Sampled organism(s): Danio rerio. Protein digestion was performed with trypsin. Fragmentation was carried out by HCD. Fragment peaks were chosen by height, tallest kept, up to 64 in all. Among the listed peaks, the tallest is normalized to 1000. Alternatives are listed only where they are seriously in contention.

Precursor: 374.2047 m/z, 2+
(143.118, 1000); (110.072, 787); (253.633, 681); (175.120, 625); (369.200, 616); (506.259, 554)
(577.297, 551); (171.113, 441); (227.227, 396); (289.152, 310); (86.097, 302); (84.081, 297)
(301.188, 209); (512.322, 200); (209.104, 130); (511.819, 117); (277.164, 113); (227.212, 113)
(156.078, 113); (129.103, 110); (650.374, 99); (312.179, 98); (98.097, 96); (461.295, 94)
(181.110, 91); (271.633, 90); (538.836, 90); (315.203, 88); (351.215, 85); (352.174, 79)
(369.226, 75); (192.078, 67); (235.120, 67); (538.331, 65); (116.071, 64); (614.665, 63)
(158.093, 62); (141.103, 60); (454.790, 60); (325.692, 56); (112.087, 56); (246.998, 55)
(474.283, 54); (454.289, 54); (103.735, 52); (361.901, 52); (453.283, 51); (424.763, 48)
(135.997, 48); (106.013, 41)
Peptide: GLAHGHR, probability 0.98
Modified residues: none
Monoisotopic mass: 746.3936 Da
Error: +1.7 ppm
Bond coverage: 5 of 6
Protein match: ATP-dependent 6-phosphofructokinase (pfklb, A0A0R4ID68)
Precursor neutral mass: 746.395 Da
Residues the ladder does not order: G1-L2
Annotation: {"143.118": "a2", "110.072": "imm H", "253.633": "y4^2", "175.120": "y1", "369.200": "y3", "506.259": "y4", "577.297": "y5", "171.113": "b2", "289.152": "y5^2", "86.097": "imm L/I", "209.104": "internal AH", "312.179": "y2", "181.110": "internal AH-CO", "352.174": "y3-NH3", "158.093": "y1-NH3", "112.087": "imm R-NH3"}